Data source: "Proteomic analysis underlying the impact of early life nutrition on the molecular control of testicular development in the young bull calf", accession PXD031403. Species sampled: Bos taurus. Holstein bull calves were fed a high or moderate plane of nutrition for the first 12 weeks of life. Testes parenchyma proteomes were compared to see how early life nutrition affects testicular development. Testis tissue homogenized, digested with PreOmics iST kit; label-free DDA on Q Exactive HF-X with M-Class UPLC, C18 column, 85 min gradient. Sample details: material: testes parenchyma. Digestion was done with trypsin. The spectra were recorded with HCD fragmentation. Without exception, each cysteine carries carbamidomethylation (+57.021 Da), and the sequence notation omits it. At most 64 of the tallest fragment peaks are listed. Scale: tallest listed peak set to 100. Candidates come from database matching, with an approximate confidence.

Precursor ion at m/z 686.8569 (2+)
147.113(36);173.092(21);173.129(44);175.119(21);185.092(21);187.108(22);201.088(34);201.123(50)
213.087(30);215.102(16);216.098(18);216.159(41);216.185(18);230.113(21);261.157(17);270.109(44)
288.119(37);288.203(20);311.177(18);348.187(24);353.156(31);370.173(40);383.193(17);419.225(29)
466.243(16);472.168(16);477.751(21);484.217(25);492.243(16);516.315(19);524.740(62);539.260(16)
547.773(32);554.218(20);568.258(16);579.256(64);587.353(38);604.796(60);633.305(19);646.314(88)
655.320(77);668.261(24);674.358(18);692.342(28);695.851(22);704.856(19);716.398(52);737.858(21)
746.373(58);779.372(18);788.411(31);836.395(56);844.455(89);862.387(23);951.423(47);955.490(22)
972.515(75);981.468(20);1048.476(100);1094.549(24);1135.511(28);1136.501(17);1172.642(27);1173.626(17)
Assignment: AESLQQEAEVLR, 0.99
Formula: C57H97N17O22 | Matched intensity: 25% | Bond coverage: 9 of 11 | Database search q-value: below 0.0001 | Protein: Dynactin subunit 1 (DCTN1, A0A3Q1LJA4) | Position in protein: 356-367
Labelled peaks:
173.092: a2
175.119: y1
201.088: b2
270.109: b3-H2O
288.119: b3
288.203: y2
383.193: b4-H2O
477.751: y8-H2O^2
516.315: y4
587.353: y5
716.398: y6
844.455: y7
955.490: y8-NH3
972.515: y8
1172.642: y10
Probable co-eluting peptide: TNHIGHTGYLNTVTVSPDGSLCASGGK, 4+, precursor 686.58. Ions: y1 147.113, b2 216.098, y3 261.157, y4 348.187, b3 353.156, y5 419.225, b4 466.243, y6 579.256, y7 692.342, y8 779.372, y9 836.395, y10 951.423, y11 1048.476, y12 1135.511